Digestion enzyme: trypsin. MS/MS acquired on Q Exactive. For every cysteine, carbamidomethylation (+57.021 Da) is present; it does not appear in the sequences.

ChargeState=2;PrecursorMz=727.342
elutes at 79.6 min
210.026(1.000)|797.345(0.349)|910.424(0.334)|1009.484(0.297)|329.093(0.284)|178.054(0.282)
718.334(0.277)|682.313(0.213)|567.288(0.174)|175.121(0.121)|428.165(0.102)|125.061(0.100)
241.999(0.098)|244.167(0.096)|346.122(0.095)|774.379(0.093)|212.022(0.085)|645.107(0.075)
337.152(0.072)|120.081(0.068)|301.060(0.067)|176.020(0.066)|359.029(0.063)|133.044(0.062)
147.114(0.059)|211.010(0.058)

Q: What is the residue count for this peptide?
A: 13 residues in total.

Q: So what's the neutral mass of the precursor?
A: Using (m/z − 1.00728) × 2, the mass is 1452.669 Da.

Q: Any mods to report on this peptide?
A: Yes. To report: deamidation on N8.

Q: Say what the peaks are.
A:
y1 175.121
y5 567.288
y6 682.313
y7 797.345
y8 910.424
y9 1009.484
b3 346.122
b3-NH3 329.093
b4-NH3 428.165
parent-H2O^2 718.334
imm F 120.081
imm C(cam) 133.044

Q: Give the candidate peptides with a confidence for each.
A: QGCVVIDN(deam)SSAFR 0.99